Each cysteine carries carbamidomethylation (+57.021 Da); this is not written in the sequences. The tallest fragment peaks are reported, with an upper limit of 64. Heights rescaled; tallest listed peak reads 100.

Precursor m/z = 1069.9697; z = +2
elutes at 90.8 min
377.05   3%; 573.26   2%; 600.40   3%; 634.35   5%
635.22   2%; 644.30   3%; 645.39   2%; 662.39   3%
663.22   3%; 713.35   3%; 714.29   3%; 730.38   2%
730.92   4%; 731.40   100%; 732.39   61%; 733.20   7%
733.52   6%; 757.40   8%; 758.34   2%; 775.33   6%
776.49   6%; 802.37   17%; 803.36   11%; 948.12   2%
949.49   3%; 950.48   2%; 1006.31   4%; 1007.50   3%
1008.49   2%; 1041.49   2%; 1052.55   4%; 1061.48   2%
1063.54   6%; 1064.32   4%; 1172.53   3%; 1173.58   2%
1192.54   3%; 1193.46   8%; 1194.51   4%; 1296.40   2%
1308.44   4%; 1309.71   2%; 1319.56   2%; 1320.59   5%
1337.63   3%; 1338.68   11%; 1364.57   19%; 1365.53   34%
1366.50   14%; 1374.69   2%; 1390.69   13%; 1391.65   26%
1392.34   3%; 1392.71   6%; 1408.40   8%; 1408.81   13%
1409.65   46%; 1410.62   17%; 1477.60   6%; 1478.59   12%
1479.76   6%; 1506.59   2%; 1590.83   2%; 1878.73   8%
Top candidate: FGGDATLIGDEGGFAPPCDSR [almost certain]
Chemical formula: C91H135N25O33S
Calculated mass: 2137.9375 Da
Precursor error: -5.9 ppm
Intensity explained: 56%
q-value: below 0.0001
Source protein: phosphopyruvate hydratase (AB1Y20_018070, A0AB34JN10)
Protein positions: 271-291
Species: Prymnesium parvum
Neutral mass: 2137.925 Da
Stretches of unproven order: F1-T6, G9-D10, P16-R21
Assigned peaks:
m/z 731.40: y6+
m/z 802.37: y7+
m/z 949.49: y8+
m/z 1006.31: y9+
m/z 1063.54: y10+
m/z 1192.54: y11+
m/z 1364.57: y13+
m/z 1477.60: y14+
m/z 1590.83: y15+
m/z 662.39: b7+
m/z 775.33: b8+
m/z 1337.63: b14+
m/z 1408.81: b15+
m/z 713.35: y6-H2O+
m/z 714.29: y6-NH3+
m/z 644.30: b7-H2O+
m/z 757.40: b8-H2O+
m/z 1172.53: b13-H2O+
m/z 1319.56: b14-H2O+
m/z 1390.69: b15-H2O+
m/z 1391.65: b15-NH3+
m/z 1309.71: a14+
m/z 732.39: y6+ isotope
m/z 758.34: b8-H2O+ isotope
m/z 803.36: y7+ isotope
m/z 950.48: y8+ isotope
m/z 1007.50: y9+ isotope
m/z 1173.58: b13-H2O+ isotope

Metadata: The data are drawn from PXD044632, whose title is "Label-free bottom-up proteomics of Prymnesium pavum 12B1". Biological source: Prymnesium parvum. Sample details: strain: 12B1; material: lyophilized cell pellet; extract: tryptic peptides (urea/SDS lysate). Proteins were digested with trypsin. Note that the data were acquired on Orbitrap Fusion with CID fragmentation. Expect fragment mass errors of up to 0.5 m/z.